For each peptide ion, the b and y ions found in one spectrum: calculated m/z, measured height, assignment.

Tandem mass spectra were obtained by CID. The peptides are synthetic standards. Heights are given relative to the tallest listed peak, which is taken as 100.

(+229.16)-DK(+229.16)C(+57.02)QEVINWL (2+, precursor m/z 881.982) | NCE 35
pico m/z 345.197, int. 4 [b1]; pico m/z 560.297, int. 14 [b5^2]; pico m/z 609.831, int. 33 [b6^2]; pico m/z 666.373, int. 31 [b7^2]; pico m/z 702.455, int. 1 [b2]; pico m/z 709.887, int. 1 [y9^2]; pico m/z 723.395, int. 100 [b8^2]; pico m/z 816.434, int. 32 [b9^2]; pico m/z 990.544, int. 2 [b4]; pico m/z 1119.587, int. 5 [b5];
pico m/z 1218.655, int. 7 [b6]; pico m/z 1331.739, int. 8 [b7]; pico m/z 1418.766, int. 3 [y9]; pico m/z 1445.782, int. 2 [b8]

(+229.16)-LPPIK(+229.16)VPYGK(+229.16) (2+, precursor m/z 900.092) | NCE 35
pico m/z 343.254, int. 7 [b1]; pico m/z 650.444, int. 2 [b4]; pico m/z 680.442, int. 2 [y8^2]; pico m/z 693.413, int. 9 [y4]; pico m/z 728.968, int. 100 [y9^2]; pico m/z 792.482, int. 3 [y5]; pico m/z 1007.702, int. 2 [b5]; pico m/z 1106.770, int. 4 [b6]; pico m/z 1149.740, int. 2 [y6]; pico m/z 1359.876, int. 2 [y8];
pico m/z 1456.929, int. 23 [y9]

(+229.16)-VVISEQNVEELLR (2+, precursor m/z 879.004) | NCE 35
pico m/z 288.203, int. 2 [y2]; pico m/z 329.239, int. 60 [b1]; pico m/z 401.287, int. 15 [y3]; pico m/z 428.307, int. 71 [b2]; pico m/z 500.775, int. 9 [y8^2]; pico m/z 530.330, int. 30 [y4]; pico m/z 541.391, int. 63 [b3]; pico m/z 628.423, int. 21 [b4]; pico m/z 659.372, int. 10 [y5]; pico m/z 757.466, int. 30 [b5];
pico m/z 758.441, int. 16 [y6]; pico m/z 872.484, int. 5 [y7]; pico m/z 885.524, int. 12 [b6]; pico m/z 999.567, int. 23 [b7]; pico m/z 1000.542, int. 42 [y8]; pico m/z 1098.636, int. 24 [b8]; pico m/z 1129.585, int. 24 [y9]; pico m/z 1216.617, int. 100 [y10]; pico m/z 1227.678, int. 29 [b9]; pico m/z 1329.701, int. 75 [y11];
pico m/z 1356.721, int. 22 [b10]; pico m/z 1428.769, int. 91 [y12]; pico m/z 1469.805, int. 13 [b11]; pico m/z 1582.889, int. 14 [b12]